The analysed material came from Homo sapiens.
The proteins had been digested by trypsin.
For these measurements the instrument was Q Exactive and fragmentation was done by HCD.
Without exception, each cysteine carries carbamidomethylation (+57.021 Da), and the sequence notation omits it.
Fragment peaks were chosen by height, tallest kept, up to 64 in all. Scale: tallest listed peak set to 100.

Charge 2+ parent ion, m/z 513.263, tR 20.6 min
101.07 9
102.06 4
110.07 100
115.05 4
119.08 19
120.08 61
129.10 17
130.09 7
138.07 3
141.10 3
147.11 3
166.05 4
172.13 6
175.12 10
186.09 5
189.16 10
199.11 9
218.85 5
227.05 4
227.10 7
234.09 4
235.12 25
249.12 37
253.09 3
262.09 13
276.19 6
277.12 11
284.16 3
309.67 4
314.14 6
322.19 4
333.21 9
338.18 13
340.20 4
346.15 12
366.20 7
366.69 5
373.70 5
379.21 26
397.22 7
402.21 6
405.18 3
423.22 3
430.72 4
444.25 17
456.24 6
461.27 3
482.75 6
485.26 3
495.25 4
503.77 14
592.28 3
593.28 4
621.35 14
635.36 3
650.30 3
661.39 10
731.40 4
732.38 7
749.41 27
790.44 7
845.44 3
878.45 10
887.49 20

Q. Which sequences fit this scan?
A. FEQK(gg)GFR
Est. probability: 99%

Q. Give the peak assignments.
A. Imm-Q at 101.07; Imm-E at 102.06; Imm-F at 120.08; y1 at 175.12; a2 at 249.12; b2 at 277.12; y2 at 322.19; y5-NH3^2 at 366.69; y3 at 379.21; b3 at 405.18; y6-H2O^2 at 430.72; y4 at 621.35; y5-NH3 at 732.38; y5 at 749.41; y6 at 878.45

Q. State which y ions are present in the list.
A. y1, y2, y3, y4, y5 and y6.

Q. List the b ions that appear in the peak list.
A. b2 and b3.

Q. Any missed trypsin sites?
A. It has none.